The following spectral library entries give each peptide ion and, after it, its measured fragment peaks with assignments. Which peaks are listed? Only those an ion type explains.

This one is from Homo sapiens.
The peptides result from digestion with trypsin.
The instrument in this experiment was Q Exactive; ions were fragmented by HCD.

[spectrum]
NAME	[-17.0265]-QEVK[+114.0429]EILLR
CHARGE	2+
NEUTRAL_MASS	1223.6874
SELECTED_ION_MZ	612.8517
peak  m/z  Intensity  label
1  101.0717  8  immonium Q
2  102.0558  6  immonium E
3  158.0928  6  y1-NH3
4  175.1194  69  y1
5  199.1810  8  int. IL-CO
6  227.1758  6  int. IL
7  271.1768  6  y2-NH3
8  288.2036  38  y2
9  312.1562  9  a3
10  372.1887  9  int. K[+114.0429]E
11  401.2883  62  y3
12  443.2805  23  y6++
13  485.2729  7  int. K[+114.0429]EI
14  492.8149  15  y7++
15  514.3729  54  y4
16  582.2899  6  b4
17  584.3422  11  int. VK[+114.0429]EI
18  625.4054  6  y5-H2O
19  643.4159  100  y5
20  885.5538  25  y6
Estimated confidence: 0.99

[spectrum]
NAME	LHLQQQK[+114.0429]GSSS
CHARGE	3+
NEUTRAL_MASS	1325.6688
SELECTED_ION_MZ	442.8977
peak  m/z  Intensity  label
1  101.0717  26  immonium Q
2  106.0506  69  y1
3  110.0720  32  immonium H
4  175.0718  36  y2-H2O
5  193.0824  30  y2
6  223.1556  16  a2
7  246.6503  8  b4++
8  251.1507  100  b2
9  302.1668  12  b5-NH3++
10  310.6799  10  b5++
11  319.1247  8  y4-H2O
12  364.2352  45  b3
13  379.2092  8  int. HLQ
14  387.1984  8  int. K[+114.0429]GS
15  492.2939  25  b4
16  579.2744  13  y5
17  620.3550  11  b5
18  748.4150  15  b6
Estimated confidence: 0.99

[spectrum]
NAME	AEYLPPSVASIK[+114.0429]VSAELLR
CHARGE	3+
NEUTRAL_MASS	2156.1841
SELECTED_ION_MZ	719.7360
peak  m/z  Intensity  label
1  102.0557  10  immonium E
2  136.0762  95  immonium Y
3  143.1184  4  int. VA-CO
4  171.1132  3  int. VA
5  173.0925  26  a2
6  175.1194  19  y1
7  183.1497  8  int. LP-CO
8  185.0927  6  int. PS
9  187.1081  4  int. SV
10  199.1809  6  int. LL-CO
11  201.0874  64  b2
12  201.1234  6  int. SI
13  211.1445  4  int. LP
14  227.1759  4  int. LL
15  249.1602  17  int. YL-CO
16  266.1506  4  int. PSV-H2O
17  277.1551  5  int. YL
18  282.1454  6  int. PPS
19  284.1614  5  int. PSV
20  288.2037  4  y2
21  355.1978  4  int. PSVA
22  364.1511  55  b3
23  381.2142  8  int. PPSV
24  401.2879  6  y3
25  452.2518  10  int. PPSVA
26  601.3681  5  y5
27  688.4016  19  y6
28  787.4700  16  y7
29  792.4631  10  y14++
30  831.9809  5  y15-H2O++
31  840.9886  100  y15++
32  1029.6083  12  y8
33  1142.6891  5  y9
34  1229.7244  10  y10
35  1300.7626  9  y11
36  1486.8594  4  y13
37  1583.9104  4  y14
Estimated confidence: 0.99